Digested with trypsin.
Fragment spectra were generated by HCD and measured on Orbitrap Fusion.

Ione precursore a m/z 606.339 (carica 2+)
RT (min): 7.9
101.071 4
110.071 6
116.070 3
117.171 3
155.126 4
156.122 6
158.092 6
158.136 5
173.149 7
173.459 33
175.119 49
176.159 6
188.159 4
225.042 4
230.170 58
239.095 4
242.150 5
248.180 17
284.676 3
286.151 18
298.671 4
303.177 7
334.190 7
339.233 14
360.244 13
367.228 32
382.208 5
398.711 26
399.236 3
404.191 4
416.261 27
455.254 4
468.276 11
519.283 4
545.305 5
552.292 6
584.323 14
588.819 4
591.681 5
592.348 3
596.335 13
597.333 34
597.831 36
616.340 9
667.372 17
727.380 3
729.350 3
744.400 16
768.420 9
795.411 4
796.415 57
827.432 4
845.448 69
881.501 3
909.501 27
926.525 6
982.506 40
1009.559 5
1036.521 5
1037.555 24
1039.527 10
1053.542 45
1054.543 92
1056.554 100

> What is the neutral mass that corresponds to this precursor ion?
Take the m/z, subtract 1.00728, multiply what remains by 2, and you get 1210.663 Da.

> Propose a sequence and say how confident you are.
  [TMT6plex]-HTQAELQR [very high]

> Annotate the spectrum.
y1 at 175.12 | y2 at 303.18 | y3 at 416.26 | y4 at 545.31 | y5 at 616.34 | y6 at 744.40 | y7 at 845.45 | b1 at 367.23 | b2 at 468.28 | b3 at 596.34 | b4 at 667.37 | b4++ at 334.19 | b5 at 796.42 | b5++ at 398.71 | b6 at 909.50 | b6++ at 455.25 | b7 at 1037.56 | b7++ at 519.28 | y1-NH3 at 158.09 | y2-NH3 at 286.15 | y3-NH3 at 399.24 | y6-NH3 at 727.38 | y7-H2O at 827.43 | a1 at 339.23 | a5 at 768.42 | a6 at 881.50 | a7 at 1009.56 | precursor-H2O++ at 597.33 | LQ internal at 242.15 | immonium Q at 101.07 | immonium H at 110.07 | cleaved tag at 230.17 | precursor-H2O++ 13C at 597.83

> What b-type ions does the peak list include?
b1, b2, b3, b4, b5, b6 and b7.

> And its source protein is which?
Laminin subunit beta-2 (LAMB2, P55268), residues 1458 to 1465.

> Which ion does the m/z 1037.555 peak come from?
The m/z 1037.555 peak is b7, meaning the first 7 residues (HTQAELQ), charge 1+.

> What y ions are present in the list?
y1, y2, y3, y4, y5, y6 and y7.